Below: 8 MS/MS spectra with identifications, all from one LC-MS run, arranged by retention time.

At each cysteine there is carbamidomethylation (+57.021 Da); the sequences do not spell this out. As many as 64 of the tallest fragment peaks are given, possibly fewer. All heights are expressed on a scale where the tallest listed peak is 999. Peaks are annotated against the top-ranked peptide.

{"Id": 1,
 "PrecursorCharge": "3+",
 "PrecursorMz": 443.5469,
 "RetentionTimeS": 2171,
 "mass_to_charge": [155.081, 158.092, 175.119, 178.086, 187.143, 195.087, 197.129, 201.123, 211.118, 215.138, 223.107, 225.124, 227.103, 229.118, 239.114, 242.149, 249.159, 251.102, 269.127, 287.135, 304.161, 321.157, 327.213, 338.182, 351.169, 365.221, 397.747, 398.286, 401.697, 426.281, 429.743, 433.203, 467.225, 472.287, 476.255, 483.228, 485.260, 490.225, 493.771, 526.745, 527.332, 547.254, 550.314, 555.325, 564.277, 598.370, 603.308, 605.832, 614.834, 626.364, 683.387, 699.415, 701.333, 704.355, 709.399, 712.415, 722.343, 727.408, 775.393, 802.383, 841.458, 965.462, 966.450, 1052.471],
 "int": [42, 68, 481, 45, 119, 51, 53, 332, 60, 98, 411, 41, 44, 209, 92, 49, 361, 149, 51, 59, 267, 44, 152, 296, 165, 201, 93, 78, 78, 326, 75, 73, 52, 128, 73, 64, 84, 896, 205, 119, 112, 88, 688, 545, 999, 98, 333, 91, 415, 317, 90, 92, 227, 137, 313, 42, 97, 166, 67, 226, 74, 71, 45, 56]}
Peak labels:
564.277,y4
175.119,y1
249.159,a2
338.182,y2
701.333,y5
802.383,y6
351.169,y5++
526.745,y8++
547.254,y4-NH3
401.697,y6++
965.462,y7
158.092,y1-NH3
483.228,y7++
1052.471,y8
467.225,y3
321.157,y2-NH3
Leading candidate: LYSYTHPEYR
Certainty: firm
Other candidates: -
Probable co-eluting peptide: RAVVEATLGEER, 3+, precursor 443.91. Ions: y2 304.161, b3 327.213, b4 426.281, y3 433.203, y4 490.225, b5 555.325, y5 603.308, b6 626.364, y6 704.355, b7 727.408, y7 775.393

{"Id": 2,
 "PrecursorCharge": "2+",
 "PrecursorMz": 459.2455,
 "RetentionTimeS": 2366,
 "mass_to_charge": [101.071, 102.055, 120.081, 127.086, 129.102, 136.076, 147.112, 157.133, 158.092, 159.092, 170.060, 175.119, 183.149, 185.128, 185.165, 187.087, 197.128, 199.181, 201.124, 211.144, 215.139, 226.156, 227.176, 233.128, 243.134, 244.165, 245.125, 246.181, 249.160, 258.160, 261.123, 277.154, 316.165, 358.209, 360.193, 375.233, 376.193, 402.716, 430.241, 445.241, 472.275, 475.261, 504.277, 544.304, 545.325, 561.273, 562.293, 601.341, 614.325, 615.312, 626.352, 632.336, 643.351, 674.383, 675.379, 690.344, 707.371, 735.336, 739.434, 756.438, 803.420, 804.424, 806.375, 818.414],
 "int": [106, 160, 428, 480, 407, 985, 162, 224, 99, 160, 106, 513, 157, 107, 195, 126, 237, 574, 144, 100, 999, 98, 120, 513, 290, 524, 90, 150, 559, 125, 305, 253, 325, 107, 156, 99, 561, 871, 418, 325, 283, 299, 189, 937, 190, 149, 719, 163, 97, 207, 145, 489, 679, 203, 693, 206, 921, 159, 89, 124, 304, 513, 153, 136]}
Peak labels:
175.119,y1
632.336,y5
615.312,y5-NH3
504.277,y4
102.055,imm(E)
159.092,imm(W)
818.414,y6
258.160,a2
358.209,y3-NH3
101.071,imm(Q)
375.233,y3
158.092,y1-NH3
614.325,y5-H2O
245.125,y2-NH3
Leading candidate: VWQELSR
Certainty: good
Other candidates: -

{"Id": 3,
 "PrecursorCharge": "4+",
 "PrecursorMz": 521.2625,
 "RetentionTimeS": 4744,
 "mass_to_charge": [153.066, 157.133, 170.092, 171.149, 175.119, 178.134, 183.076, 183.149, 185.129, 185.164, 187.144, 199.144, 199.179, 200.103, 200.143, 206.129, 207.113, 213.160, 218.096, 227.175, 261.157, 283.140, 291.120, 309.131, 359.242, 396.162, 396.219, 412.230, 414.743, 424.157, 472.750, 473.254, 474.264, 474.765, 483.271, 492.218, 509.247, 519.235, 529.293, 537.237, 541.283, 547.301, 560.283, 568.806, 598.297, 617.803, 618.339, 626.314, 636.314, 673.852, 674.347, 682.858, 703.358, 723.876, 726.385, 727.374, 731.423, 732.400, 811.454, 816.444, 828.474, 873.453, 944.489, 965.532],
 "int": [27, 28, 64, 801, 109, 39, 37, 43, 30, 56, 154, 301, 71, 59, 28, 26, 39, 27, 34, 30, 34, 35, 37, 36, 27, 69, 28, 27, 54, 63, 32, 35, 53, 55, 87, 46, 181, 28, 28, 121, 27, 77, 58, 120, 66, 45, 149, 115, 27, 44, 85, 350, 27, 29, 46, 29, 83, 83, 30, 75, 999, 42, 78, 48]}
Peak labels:
944.489,y9
598.297,y6
200.103,b2
726.385,y7
873.453,y8
183.076,b2-NH3
283.140,b3-H2O
473.254,y9++ iso1
472.750,y9++
529.293,y10++
396.219,b4-H2O
541.283,y5
412.230,y4
Leading candidate: AQTIAYDDFIAFKGEHGAK
Certainty: good
Other candidates: -
Probable co-eluting peptide: VVLDGNHPLAGMALR, 3+, precursor 521.62. Ions: y1 175.119, b2 199.144, y3 359.242, y5 547.301, y6 618.339, y7 731.423, y8 828.474, y9 965.532

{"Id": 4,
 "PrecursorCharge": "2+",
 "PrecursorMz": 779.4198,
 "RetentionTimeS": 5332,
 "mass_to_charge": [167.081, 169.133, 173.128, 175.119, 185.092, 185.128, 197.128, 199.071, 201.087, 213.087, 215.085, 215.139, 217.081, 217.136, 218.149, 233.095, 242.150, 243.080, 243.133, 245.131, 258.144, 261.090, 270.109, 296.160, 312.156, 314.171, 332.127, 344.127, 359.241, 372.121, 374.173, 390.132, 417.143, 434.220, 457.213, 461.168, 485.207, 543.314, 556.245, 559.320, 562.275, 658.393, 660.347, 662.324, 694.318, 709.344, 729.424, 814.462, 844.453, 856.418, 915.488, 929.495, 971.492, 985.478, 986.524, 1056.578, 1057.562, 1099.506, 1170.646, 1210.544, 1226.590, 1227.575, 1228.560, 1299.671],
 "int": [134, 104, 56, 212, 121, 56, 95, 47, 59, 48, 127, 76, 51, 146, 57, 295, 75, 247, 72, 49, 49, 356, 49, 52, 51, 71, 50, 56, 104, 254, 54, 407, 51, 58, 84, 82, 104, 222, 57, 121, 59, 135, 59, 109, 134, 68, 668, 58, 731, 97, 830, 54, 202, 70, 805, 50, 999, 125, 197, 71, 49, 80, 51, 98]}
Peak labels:
543.314,y5
217.136,a2
814.462,y8
218.149,y2
1056.578,y10
245.131,b2
Leading candidate: IMSGLQNTGLPLDAK
Certainty: good
Other candidates: -

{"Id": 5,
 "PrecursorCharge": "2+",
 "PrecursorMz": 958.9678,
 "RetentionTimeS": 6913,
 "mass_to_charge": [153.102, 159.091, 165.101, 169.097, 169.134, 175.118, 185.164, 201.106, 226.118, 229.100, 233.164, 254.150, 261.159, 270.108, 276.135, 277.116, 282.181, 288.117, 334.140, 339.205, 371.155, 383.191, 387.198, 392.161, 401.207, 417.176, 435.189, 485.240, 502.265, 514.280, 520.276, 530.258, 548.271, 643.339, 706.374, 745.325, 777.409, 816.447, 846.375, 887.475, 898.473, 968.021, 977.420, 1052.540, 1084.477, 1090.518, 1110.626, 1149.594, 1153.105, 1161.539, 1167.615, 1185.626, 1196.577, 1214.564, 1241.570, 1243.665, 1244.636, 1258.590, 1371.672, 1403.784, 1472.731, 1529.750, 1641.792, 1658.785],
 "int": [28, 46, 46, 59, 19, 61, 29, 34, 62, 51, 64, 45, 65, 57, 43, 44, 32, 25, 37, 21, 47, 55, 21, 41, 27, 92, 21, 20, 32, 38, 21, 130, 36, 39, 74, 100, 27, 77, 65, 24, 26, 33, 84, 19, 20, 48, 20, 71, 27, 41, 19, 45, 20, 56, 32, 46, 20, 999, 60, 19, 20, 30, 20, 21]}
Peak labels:
706.374,y6
1149.594,y11
276.135,b2
777.409,y7
1641.792,y15
1052.540,y10
Leading candidate: FQPMYTPGFAAPELYGK
Certainty: good
Other candidates: -

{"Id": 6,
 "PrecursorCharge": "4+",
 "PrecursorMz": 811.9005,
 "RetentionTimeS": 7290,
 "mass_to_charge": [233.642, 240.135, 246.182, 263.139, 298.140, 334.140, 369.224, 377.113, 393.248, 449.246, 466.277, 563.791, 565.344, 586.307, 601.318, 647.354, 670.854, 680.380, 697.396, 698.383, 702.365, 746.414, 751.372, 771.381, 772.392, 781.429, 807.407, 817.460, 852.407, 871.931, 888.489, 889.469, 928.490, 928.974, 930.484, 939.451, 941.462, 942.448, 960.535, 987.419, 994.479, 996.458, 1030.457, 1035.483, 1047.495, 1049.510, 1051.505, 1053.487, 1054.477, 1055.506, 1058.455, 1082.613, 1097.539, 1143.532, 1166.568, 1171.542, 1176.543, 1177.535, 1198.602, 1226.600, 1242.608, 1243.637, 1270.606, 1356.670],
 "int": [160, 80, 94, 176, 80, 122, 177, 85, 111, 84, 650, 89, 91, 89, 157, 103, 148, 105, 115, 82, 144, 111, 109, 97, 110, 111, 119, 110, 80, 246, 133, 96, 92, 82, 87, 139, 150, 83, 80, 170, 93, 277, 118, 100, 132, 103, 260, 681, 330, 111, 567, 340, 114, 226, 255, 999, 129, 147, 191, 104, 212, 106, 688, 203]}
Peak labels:
466.277,y4
871.931,b17++
369.224,y3
233.642,y4++
941.462,y8
670.854,b13++
807.407,b16++
1097.539,y10
781.429,y7
680.380,y6
1226.600,y11
928.490,b18++
565.344,y5
586.307,b5
377.113,int CTD
449.246,b4
Leading candidate: TIHPHPTLGESIGMAAEIYEGVCTDVPPPR
Certainty: good
Other candidates: -

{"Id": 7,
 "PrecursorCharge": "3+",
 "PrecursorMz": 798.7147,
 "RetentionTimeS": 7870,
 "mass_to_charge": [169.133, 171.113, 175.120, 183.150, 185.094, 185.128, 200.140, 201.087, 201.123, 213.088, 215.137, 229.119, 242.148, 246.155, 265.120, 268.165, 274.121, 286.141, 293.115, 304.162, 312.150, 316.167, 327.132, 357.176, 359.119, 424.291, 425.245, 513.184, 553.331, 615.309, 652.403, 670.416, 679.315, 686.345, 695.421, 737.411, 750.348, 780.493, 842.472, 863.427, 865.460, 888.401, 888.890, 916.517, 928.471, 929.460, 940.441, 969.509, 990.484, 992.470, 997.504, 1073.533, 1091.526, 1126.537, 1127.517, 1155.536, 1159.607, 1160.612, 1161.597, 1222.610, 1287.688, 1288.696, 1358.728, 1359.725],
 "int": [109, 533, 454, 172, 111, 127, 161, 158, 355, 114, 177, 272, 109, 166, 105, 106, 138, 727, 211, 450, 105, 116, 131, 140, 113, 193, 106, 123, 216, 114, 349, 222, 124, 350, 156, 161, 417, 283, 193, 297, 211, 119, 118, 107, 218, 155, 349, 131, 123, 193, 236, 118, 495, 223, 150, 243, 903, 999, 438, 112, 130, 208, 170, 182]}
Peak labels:
175.120,y1
304.162,y2
750.348,y6
686.345,y6-CH4SO
940.441,b9
863.427,y7
1155.536,y9
1126.537,b10
928.471,y8-CH4SO
992.470,y8
679.315,y5
615.309,y5-CH4SO
312.150,b6-NH3++
Leading candidate: VKAEPDNADWIYELAM(+15.99)LDER
Certainty: good
Other candidates: -

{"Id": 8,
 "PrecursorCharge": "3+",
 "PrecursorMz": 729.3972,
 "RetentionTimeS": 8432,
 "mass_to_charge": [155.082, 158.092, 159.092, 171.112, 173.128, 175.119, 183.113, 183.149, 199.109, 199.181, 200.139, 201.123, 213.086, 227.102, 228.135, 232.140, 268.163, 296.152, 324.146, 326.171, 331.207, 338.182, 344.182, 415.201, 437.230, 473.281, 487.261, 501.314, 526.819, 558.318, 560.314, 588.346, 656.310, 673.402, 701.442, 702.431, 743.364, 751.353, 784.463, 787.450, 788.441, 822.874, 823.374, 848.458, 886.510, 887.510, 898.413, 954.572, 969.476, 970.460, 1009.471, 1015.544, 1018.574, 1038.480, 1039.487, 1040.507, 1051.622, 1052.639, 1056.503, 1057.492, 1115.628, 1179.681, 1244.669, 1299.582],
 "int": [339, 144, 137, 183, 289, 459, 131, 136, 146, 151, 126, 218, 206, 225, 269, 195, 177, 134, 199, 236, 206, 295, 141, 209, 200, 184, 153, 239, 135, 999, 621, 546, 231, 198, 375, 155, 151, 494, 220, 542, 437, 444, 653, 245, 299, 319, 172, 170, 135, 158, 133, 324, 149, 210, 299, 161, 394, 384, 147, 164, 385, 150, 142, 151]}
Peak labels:
558.318,y11++
588.346,y6
175.119,y1
1051.622,y11-CH4SO
1115.628,y11
701.442,y7
228.135,int AVG
848.458,y8
501.314,y5
326.171,b3-H2O
656.310,b6-H2O
784.463,y8-CH4SO
415.201,int PGLM(+15.99)
213.086,b2-H2O
331.207,y3
268.163,int PGL
954.572,y10-CH4SO
1179.681,y13-CH4SO
1018.574,y10
158.092,y1-NH3
344.182,b3
Leading candidate: ETLMQAVAVGAPGLM(+15.99)ISGIGVR
Certainty: good
Other candidates: -
Probable co-eluting peptide: HWIEQGFASLEVNLSQLGR, 3+, precursor 728.71. Ions: y2 232.140, b2 324.146, b3 437.230, y4 473.281, y5 560.314, y6 673.402, b6 751.353, y8 886.510

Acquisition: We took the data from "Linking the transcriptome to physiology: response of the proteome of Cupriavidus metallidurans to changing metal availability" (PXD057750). Taxon: Cupriavidus metallidurans CH34. Conditions of this sample: medium: Tris-buffered mineral salt medium with sodium gluconate. Digestion enzyme: trypsin. The instrument was Orbitrap Exploris 480, and the fragmentation method was HCD.